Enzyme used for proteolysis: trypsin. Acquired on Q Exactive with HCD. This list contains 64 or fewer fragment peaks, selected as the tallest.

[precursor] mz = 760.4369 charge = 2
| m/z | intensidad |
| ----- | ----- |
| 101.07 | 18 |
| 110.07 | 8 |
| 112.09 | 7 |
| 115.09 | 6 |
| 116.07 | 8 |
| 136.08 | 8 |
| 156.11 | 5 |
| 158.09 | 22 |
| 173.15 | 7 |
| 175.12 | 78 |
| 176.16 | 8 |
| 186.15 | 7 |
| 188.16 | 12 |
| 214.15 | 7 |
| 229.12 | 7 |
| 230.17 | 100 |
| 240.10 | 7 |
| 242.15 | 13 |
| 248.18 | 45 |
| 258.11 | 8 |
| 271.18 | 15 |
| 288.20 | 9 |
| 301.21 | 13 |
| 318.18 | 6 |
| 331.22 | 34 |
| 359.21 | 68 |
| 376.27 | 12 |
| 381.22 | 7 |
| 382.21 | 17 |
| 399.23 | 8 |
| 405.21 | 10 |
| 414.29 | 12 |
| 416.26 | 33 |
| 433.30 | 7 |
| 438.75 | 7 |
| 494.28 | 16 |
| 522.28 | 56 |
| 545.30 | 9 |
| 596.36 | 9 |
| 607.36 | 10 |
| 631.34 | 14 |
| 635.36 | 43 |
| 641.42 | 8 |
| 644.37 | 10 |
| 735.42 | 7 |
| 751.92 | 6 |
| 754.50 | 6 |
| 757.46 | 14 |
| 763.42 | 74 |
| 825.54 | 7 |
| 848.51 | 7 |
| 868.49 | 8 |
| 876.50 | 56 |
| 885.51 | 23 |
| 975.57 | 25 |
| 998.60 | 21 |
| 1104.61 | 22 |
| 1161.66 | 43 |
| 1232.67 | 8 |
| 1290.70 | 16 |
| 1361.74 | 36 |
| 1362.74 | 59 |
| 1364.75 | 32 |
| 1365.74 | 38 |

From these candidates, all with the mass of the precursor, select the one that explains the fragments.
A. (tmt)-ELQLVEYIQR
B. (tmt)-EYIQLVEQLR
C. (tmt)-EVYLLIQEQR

Result: B, (tmt)-EYIQLVEQLR.

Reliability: 99%
Interpreted peaks: [(175.12, "y1"), (288.20, "y2"), (416.26, "y3"), (545.30, "y4"), (644.37, "y5"), (757.46, "y6"), (885.51, "y7"), (998.60, "y8"), (1161.66, "y9"), (359.21, "b1"), (522.28, "b2"), (635.36, "b3"), (763.42, "b4"), (876.50, "b5"), (975.57, "b6"), (1104.61, "b7"), (1232.67, "b8"), (158.09, "y1-NH3"), (271.18, "y2-NH3"), (399.23, "y3-NH3"), (868.49, "y7-NH3"), (331.22, "a1"), (494.28, "a2"), (607.36, "a3"), (735.42, "a4"), (848.51, "a5"), (751.92, "precursor-NH3^2"), (214.15, "internal-IQ-CO"), (229.12, "internal-VE"), (240.10, "internal-EQ-H2O"), (242.15, "internal-IQ"), (258.11, "internal-EQ"), (405.21, "internal-YIQ"), (101.07, "imm(Q)"), (112.09, "imm(R-NH3)"), (136.08, "imm(Y)"), (230.17, "whole tag")]